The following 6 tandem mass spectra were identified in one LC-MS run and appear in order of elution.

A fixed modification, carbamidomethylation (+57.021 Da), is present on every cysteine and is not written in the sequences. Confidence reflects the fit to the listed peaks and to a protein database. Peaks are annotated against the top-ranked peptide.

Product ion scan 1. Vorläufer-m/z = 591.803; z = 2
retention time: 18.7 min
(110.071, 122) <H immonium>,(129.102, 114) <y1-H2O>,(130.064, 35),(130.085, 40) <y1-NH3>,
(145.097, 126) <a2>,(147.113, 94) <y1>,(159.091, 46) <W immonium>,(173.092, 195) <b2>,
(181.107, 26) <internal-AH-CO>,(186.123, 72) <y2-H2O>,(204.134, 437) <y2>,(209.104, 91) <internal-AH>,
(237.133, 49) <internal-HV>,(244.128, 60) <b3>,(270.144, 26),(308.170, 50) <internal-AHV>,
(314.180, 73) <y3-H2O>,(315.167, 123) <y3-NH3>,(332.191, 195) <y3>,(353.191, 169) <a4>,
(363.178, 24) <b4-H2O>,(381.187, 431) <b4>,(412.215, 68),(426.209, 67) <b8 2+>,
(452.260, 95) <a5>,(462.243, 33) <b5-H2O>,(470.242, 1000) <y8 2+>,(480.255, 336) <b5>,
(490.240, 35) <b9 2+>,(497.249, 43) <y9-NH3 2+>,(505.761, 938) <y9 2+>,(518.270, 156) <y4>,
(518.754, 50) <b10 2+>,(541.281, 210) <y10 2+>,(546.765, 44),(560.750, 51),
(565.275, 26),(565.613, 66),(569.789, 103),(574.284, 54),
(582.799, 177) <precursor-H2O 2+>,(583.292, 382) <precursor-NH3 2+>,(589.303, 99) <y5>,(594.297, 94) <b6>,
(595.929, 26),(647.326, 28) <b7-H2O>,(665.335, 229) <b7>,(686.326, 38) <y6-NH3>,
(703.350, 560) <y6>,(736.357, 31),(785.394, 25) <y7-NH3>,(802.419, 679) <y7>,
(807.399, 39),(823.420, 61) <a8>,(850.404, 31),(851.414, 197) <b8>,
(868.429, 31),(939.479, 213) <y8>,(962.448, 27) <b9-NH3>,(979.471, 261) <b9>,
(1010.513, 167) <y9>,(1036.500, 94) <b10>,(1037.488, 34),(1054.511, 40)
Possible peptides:
  TAAHVNAWQGK [99%]

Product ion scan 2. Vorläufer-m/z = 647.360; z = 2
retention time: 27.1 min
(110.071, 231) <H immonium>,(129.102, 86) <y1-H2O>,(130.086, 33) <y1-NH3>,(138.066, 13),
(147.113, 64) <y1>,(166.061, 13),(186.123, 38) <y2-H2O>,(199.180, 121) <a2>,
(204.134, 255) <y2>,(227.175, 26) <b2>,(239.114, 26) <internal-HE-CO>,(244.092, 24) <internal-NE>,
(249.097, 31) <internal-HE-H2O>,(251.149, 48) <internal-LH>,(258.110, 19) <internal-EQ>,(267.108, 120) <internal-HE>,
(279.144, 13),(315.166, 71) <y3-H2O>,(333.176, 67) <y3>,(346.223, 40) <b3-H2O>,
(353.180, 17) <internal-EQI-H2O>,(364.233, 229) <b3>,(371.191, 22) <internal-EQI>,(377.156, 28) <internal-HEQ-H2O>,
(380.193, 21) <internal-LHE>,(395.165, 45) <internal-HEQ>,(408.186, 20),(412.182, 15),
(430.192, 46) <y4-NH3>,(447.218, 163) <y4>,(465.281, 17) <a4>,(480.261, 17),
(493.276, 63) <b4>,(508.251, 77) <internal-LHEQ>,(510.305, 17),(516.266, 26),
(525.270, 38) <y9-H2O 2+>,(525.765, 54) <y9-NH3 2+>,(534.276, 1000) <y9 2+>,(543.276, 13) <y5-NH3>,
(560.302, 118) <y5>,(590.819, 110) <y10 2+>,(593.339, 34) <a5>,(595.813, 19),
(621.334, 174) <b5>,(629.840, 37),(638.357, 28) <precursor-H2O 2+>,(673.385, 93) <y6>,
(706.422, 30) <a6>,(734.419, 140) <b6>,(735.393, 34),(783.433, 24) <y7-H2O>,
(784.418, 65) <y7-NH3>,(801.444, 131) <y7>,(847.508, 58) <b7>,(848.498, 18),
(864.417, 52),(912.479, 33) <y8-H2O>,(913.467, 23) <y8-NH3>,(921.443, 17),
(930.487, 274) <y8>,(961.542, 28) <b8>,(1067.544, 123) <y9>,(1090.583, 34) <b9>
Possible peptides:
  LLHEQIINEGK [99%]

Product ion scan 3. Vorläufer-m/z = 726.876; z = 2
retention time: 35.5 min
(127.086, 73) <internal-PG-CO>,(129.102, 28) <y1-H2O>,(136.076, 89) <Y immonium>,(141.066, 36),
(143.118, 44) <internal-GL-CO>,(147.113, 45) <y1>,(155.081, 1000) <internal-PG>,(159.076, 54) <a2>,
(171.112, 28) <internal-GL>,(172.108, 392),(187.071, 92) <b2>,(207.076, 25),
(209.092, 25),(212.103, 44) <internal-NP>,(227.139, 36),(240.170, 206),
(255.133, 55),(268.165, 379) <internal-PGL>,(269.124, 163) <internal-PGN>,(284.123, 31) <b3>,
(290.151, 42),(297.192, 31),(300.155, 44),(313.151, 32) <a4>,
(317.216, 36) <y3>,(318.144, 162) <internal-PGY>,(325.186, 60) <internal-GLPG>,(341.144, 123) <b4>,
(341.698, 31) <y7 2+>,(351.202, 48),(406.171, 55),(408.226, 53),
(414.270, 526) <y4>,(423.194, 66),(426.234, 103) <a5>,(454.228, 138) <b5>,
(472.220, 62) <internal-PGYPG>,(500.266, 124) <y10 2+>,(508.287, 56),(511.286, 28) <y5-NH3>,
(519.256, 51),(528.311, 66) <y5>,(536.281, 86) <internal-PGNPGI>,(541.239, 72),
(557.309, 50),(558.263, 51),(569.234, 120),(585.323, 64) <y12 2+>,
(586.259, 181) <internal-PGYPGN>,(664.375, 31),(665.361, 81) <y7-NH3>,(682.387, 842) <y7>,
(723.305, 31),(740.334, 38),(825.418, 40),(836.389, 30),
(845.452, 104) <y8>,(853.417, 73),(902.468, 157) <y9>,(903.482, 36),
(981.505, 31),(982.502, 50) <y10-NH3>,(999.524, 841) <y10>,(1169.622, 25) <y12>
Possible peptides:
  GEPGLPGYPGNPGIK [99%]

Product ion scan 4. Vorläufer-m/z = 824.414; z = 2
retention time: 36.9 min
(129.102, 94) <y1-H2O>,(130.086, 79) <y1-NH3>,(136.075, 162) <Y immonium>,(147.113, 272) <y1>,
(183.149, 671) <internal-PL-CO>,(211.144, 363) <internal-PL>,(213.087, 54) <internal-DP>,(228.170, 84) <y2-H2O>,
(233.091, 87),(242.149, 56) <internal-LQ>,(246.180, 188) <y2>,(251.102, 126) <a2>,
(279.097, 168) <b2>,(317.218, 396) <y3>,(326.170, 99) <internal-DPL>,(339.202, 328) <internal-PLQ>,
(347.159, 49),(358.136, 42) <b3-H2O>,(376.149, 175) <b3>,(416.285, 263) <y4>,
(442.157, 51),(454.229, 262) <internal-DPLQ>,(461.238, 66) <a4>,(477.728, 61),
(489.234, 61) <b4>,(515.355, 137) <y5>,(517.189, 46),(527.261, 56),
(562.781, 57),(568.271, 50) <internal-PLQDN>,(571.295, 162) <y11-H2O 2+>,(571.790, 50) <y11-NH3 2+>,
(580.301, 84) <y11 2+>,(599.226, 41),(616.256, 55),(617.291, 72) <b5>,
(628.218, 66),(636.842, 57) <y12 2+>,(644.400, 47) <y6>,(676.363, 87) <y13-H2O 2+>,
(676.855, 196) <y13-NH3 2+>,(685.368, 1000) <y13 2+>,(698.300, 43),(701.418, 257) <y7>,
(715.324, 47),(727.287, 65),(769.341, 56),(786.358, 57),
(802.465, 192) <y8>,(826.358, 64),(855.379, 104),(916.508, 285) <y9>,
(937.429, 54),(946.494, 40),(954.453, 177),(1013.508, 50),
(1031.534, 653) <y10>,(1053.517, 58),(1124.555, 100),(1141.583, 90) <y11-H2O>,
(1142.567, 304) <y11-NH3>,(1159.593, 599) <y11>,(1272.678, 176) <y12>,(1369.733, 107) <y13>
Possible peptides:
  YDPLQDNTGEVVAVK [99%]

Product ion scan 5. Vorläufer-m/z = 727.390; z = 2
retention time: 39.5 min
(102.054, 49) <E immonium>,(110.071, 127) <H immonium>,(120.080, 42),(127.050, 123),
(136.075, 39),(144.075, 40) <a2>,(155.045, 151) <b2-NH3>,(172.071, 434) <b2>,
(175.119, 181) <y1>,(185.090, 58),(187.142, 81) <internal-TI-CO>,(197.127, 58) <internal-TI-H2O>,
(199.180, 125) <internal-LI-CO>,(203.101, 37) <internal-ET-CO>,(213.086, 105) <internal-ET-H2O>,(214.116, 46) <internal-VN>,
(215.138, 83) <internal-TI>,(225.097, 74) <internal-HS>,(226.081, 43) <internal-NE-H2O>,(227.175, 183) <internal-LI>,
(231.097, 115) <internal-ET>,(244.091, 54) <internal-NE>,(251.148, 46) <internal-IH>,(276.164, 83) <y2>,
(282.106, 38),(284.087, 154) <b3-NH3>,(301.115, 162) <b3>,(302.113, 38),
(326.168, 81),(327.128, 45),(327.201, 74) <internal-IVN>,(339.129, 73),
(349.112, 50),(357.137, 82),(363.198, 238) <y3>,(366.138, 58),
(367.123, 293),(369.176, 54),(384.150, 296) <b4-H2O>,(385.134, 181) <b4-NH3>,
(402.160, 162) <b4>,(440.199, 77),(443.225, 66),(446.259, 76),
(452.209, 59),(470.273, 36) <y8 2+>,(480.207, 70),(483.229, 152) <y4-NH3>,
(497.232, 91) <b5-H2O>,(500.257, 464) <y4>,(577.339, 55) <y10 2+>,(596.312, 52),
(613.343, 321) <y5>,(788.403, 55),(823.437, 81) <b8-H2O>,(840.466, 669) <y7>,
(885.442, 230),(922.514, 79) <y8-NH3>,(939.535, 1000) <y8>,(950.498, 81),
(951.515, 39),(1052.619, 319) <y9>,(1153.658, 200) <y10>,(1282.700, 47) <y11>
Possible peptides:
  GNETIVNLIHSTR [99%]

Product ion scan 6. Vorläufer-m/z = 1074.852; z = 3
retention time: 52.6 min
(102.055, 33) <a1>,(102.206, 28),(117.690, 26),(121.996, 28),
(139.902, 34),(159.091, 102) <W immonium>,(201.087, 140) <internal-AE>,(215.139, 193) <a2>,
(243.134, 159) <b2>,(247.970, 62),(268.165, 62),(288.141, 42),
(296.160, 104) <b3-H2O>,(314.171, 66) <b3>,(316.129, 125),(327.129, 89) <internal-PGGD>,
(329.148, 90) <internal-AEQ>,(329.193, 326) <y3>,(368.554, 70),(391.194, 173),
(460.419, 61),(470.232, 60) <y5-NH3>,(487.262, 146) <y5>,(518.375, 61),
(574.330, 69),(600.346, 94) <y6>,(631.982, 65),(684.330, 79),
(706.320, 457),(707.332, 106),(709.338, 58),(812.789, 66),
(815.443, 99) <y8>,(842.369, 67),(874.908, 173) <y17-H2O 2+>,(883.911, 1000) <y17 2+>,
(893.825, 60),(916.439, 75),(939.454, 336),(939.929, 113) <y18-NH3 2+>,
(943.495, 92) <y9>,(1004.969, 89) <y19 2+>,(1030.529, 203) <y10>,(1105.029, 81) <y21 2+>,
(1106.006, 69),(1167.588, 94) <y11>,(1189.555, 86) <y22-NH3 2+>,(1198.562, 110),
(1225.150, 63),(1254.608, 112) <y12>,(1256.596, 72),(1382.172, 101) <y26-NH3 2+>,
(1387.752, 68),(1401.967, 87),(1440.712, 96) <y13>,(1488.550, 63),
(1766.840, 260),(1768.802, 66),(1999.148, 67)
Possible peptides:
  ELAEQGSLWTVLEPGGDWSHSQSQLGTPGR [90%]

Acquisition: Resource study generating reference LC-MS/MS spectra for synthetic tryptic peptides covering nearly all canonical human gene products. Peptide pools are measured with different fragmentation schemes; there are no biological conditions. Method used for fragmentation: HCD. The peptides are synthetic standards.